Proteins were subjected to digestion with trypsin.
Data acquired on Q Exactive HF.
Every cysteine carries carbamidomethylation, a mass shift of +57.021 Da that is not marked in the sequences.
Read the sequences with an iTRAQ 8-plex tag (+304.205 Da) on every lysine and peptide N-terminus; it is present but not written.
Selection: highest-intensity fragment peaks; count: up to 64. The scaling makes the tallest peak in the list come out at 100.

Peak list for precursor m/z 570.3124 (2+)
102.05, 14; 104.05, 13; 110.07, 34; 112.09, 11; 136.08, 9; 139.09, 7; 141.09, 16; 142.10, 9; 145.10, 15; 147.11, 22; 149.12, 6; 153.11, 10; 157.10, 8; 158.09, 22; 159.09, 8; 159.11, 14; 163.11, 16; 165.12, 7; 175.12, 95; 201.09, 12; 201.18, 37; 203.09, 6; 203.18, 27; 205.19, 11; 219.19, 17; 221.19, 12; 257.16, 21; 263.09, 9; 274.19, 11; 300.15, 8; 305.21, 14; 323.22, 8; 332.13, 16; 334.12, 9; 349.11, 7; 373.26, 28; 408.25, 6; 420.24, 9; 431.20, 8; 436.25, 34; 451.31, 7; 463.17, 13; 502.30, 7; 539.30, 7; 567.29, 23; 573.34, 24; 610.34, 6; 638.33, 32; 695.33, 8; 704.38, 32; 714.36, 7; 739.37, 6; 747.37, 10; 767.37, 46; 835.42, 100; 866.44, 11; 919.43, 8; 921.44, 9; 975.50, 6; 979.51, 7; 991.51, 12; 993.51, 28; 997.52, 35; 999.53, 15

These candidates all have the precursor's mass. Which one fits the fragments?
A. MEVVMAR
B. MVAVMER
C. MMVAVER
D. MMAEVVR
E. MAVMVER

Option D, MMAEVVR.

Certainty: high, 99%
Matched peaks:
102.05  imm(E)
104.05  imm(M)
112.09  imm(R-NH3)
158.09  y1-NH3
175.12  y1
257.16  y2-NH3
274.19  y2
300.15  int(AEV)
332.13  int(MAE)
373.26  y3
408.25  a1
431.20  int(MAEV)
436.25  b1
502.30  y4
539.30  a2
567.29  b2
573.34  y5
610.34  a3
638.33  b3
704.38  y6
739.37  a4
767.37  b4
866.44  b5